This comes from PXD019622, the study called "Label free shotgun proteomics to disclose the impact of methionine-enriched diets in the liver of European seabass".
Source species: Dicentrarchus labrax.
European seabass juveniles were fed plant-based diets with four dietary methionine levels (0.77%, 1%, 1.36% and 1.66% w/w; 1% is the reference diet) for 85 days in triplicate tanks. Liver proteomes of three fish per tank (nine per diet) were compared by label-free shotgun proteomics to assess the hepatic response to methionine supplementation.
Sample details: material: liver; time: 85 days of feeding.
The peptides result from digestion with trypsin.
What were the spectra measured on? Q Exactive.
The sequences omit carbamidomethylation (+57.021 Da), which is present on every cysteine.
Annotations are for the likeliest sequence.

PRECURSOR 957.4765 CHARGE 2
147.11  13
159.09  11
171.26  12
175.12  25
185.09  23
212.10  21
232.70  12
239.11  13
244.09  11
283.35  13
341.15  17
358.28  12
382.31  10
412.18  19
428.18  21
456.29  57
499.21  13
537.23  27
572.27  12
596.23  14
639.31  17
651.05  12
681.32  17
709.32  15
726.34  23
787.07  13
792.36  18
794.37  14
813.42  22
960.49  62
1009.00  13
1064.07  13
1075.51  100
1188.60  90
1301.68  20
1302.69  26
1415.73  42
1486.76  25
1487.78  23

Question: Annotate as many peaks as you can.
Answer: y1 = 175.12, y4 = 456.29, y7 = 813.42, y8 = 960.49, y9 = 1075.51, y10 = 1188.60, y11 = 1301.68, y12 = 1415.73, y13 = 1486.76, b2 = 185.09, b4 = 428.18, b5 = 499.21, b7 = 726.34, b6-NH3 = 596.23, b7-NH3 = 709.32, int(PN) = 212.10, int(NE) = 244.09, int(PNE) = 341.15, int(PNEA) = 412.18, int(PNEANL) = 639.31, y11 isotope = 1302.69

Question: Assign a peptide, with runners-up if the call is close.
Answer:
  SPNEANLIDFNNEPLAR (confidence 0.90)